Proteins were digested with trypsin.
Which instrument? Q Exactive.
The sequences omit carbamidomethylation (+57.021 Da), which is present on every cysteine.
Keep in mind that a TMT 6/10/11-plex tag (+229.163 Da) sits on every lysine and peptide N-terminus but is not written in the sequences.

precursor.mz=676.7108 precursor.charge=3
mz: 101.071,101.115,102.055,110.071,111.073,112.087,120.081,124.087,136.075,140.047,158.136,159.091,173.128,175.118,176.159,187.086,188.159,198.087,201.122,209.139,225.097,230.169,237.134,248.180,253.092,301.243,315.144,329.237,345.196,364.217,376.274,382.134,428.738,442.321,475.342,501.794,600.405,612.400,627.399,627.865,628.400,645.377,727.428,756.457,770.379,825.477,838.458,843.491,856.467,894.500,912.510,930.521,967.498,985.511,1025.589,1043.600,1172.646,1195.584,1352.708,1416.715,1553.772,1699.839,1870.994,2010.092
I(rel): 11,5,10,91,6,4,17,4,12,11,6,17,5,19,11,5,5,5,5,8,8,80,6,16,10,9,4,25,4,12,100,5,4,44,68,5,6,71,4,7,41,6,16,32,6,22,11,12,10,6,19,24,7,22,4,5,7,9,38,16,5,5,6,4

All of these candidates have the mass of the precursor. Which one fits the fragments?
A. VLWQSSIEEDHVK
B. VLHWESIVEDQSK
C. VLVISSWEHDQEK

VLWQSSIEEDHVK, candidate A.

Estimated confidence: very high, 99%
What each peak is: y1+ 376.274 | immonium H 110.071 | tag ion 230.169 | y3+ 612.400 | y2+ 475.342 | b2+ 442.321 | b3+ 628.400 | b4+ 756.457 | b1+ 329.237 | b6+ 930.521 | b5-H2O+ 825.477 | y6+ 985.511 | b6-H2O+ 912.510 | immonium W 159.091 | y4+ 727.428 | b10+ 1416.715 | b5+ 843.491 | y4++ 364.217 | y5-H2O+ 838.458 | immonium Q 101.071 | immonium E 102.055 | y5+ 856.467 | internal DH 253.092 | a1+ 301.243 | internal DH-CO 225.097 | internal HV-CO 209.139 | b8+ 1172.646 | y6-H2O+ 967.498 | internal HV 237.134 | a3+ 600.405 | immonium H isotope 111.073 | internal SI-CO 173.128 | internal SI 201.122 | b11+ 1553.772 | b7+ 1043.600 | internal EDH 382.134 | y5++ 428.738 | b7-H2O+ 1025.589 | internal WQ 315.144